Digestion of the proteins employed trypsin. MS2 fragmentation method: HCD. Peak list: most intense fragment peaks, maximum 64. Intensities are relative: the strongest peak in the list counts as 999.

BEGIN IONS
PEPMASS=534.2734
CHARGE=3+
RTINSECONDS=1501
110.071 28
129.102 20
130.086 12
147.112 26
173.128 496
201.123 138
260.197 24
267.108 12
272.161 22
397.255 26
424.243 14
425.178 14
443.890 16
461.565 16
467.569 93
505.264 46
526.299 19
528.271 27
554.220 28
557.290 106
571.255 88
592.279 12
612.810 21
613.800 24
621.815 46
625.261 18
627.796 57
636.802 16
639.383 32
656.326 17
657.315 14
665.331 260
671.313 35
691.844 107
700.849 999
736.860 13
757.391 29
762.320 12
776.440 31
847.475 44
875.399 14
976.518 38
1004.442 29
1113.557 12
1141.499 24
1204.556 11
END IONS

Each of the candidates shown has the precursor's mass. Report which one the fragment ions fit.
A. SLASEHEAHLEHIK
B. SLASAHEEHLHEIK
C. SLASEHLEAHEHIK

SLASEHEAHLEHIK, choice A.

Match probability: 99%
Ion assignments: y1 +K 147.112 | y2 +I 260.197 | y3 +H 397.255 | y4 +E 526.299 | y5 +L 639.383 | y6 +H 776.440 | y7 +A 847.475 | y7++ 424.243 | y8 +E 976.518 | y9++ +H 557.290 | y10++ +E 621.815 | y11++ +S 665.331 | y11+++ 443.890 | y12++ +A 700.849 | y12+++ 467.569 | y13++ +L 757.391 | y13+++ 505.264 | b2 +SL 201.123 | b3 +A 272.161 | b11 1204.556 | b12++ +H 671.313 | y1-H2O 129.102 | y1-NH3 130.086 | y10-H2O++ 612.810 | y11-H2O++ 656.326 | y12-H2O++ 691.844 | a2 173.128 | precursor-H2O+++ 528.271 | EH internal 267.108 | ASEH internal 425.178 | immonium H 110.071